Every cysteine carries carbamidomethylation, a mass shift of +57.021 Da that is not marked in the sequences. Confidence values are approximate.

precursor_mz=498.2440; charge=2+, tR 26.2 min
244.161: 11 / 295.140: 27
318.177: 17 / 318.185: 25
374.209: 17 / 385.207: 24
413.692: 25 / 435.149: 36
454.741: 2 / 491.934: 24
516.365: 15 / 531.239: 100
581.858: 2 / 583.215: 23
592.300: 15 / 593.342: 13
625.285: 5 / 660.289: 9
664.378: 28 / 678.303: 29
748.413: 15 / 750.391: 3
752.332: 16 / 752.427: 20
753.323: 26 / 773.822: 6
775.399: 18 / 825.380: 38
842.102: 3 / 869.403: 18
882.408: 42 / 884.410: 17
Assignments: {"y(2) +PK": 244.161, "y(5) +DGD": 531.239, "y(6) +F": 678.303, "y(7) +F": 825.380, "y(8) +G": 882.408, "b(3) +LGF": 318.185, "b(7)": 752.332, "y(6)-H2O": 660.289, "internal-FDGD": 435.149}
Top hit: LGFFDGDPK
Probability correct: 0.99
Mods: none; Precursor mass error: -2.6 ppm; Share of listed intensity explained: 46%; Cleavages seen: 5 of 8; Precursor neutral mass: 994.473 Da; Residues the ladder does not order: D5-D7, P8-K9

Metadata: The biological material was derived from Nicotiana benthamiana. Recorded for this sample: material: leaf; treatment: TurboID-EYFP-p14 (bait); extract: streptavidin enrichment of biotinylated proteins; dose: 200 µM biotin; time: 40 h post-infiltration plus 6 h biotin; method: timsTOF Pro 2, DDA. Proteolysis was carried out with trypsin.